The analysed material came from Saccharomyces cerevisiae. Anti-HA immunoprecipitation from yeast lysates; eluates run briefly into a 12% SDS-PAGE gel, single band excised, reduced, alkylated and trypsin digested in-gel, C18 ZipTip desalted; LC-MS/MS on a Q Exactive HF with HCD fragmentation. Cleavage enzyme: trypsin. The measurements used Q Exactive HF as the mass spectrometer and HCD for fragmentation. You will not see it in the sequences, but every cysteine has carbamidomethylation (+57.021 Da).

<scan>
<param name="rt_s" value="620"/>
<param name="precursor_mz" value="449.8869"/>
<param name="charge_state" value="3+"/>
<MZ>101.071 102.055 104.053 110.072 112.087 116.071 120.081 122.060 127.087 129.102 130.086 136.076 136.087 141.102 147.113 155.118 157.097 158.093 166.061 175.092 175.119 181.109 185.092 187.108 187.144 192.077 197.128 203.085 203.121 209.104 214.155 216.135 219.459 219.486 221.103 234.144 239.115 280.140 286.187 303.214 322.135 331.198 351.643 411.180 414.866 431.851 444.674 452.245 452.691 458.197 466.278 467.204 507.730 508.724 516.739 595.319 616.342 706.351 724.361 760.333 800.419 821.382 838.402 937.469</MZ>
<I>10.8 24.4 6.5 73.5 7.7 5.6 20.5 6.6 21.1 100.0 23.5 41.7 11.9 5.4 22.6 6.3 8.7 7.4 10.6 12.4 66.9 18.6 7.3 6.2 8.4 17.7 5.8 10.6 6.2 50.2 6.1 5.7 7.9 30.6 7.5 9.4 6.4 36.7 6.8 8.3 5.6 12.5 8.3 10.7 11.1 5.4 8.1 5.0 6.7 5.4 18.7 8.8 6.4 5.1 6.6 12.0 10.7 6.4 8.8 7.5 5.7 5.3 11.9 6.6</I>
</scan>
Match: AHAMVNEEYKR 99%
Modifications: none; Elemental formula: C57H90N18O18S; Monoisotopic mass: 1346.6401 Da; Mass error: -0.9 ppm; Bond coverage: 9 of 10; Measured neutral mass: 1346.639 Da
Annotated peaks: {"imm. E": 102.055, "imm. M": 104.053, "imm. H": 110.072, "imm. R-NH3": 112.087, "imm. Y": 136.076, "y1-NH3": 158.093, "internal-AM-CO": 175.092, "y1": 175.119, "a2": 181.109, "internal-AM": 203.085, "b2": 209.104, "b3": 280.140, "y2-NH3": 286.187, "y2": 303.214, "b4": 411.180, "y3": 466.278, "y4": 595.319, "y5-H2O": 706.351, "y5": 724.361, "y6-NH3": 821.382, "y6": 838.402, "y7": 937.469}